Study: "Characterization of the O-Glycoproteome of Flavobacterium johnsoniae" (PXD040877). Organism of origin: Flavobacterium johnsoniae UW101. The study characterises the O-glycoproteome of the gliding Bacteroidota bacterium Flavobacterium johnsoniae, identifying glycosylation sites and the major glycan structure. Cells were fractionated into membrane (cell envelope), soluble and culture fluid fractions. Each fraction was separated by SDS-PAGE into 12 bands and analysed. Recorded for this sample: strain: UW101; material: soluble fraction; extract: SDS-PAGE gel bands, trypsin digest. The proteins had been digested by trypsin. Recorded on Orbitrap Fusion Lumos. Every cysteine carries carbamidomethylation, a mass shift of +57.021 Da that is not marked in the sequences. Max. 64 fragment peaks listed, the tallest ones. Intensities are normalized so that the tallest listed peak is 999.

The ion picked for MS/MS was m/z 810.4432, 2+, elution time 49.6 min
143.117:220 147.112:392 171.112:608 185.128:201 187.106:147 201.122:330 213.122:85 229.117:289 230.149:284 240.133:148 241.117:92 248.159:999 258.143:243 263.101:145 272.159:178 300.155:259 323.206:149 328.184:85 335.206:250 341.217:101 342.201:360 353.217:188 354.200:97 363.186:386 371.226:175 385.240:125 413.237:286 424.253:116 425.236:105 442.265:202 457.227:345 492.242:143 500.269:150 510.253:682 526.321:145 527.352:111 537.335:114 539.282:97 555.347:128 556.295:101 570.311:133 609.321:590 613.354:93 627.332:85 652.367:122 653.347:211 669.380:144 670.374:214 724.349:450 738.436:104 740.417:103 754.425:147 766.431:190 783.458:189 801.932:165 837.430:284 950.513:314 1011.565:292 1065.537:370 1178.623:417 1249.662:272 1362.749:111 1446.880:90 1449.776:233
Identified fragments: 147.112 y1, 248.159 y2, 363.186 y3, 510.253 y4, 609.321 y5, 724.349 y6, 837.430 y7, 950.513 y8, 1065.537 y9, 1178.623 y10, 1249.662 y11, 1362.749 y12, 1449.776 y13, 171.112 b1, 258.143 b2, 371.226 b3, 442.265 b4, 555.347 b5, 670.374 b6, 783.458 b7, 1011.565 b9, 492.242 y4-H2O, 240.133 b2-H2O, 241.117 b2-NH3, 353.217 b3-H2O, 354.200 b3-NH3, 424.253 b4-H2O, 425.236 b4-NH3, 537.335 b5-H2O, 652.367 b6-H2O, 653.347 b6-NH3, 766.431 b7-NH3, 143.117 a1, 230.149 a2, 527.352 a5, 801.932 p-NH3++, 185.128 int. LA, 201.122 int. SL, 229.117 int. LD, 263.101 int. FD, 272.159 int. SLA, 300.155 int. ALD, 328.184 int. LDV, 342.201 int. LDL, 385.240 int. SLAL, 413.237 int. LALD, 457.227 int. DLLD
Match: (ac)-KSLALDLLDVFDTK
Certainty: high, 90%
PTMs: acetylation on the N-terminus
Formula: C74H122N16O24
Monoisotopic mass: 1618.8818 Da
Error: -6.1 ppm
Explained intensity: 85%
Residues the ladder does not order: none